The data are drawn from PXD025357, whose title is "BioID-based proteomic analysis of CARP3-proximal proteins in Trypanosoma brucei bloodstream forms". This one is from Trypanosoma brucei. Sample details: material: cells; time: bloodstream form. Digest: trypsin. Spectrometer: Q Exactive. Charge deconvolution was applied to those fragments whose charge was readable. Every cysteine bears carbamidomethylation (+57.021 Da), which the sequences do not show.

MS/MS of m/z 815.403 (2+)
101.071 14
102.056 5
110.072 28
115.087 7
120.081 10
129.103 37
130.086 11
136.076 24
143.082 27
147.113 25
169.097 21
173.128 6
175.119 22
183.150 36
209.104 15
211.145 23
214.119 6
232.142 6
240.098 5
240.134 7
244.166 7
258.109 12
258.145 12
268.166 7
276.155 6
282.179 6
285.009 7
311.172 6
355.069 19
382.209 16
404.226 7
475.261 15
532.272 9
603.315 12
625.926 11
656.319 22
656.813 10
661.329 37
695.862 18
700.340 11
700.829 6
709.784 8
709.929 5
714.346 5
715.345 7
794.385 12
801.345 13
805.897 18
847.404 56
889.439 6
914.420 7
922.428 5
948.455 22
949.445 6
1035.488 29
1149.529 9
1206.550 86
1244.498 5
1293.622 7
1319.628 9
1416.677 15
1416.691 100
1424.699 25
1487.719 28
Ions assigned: y1+ = 175.119, y2+ = 232.142, y4+ = 404.226, y5+ = 475.261, y7+ = 661.329, y8+ = 847.404, y9+ = 948.455, y10+ = 1035.488, y11+ = 1149.529, y12+ = 1206.550, y13+ = 1319.628, y14+ = 1416.691, y15+ = 1487.719, b2+ = 143.082, b3+ = 214.119, b4+ = 311.172, y14-NH3++ = 700.340, a2+ = 115.087, internal AP = 169.097, internal PL-CO = 183.150, internal PL = 211.145, internal GEA-H2O = 240.098, internal AAP = 240.134, internal GEA = 258.109, internal PLG = 268.166, internal APL = 282.179, internal PLGN = 382.209, imm. E = 102.056
What it could be: {"AAAPLGNSTWGEAATGR": 0.99}
Elemental formula: C69H108N22O24; Intensity explained: 58%; Cleavages seen: 13 of 16; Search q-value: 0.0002; Source protein: Probable eukaryotic initiation factor 4A (Tb09.211.3510, Q38DF6); Stretches of unproven order: G11-E12, A14-T15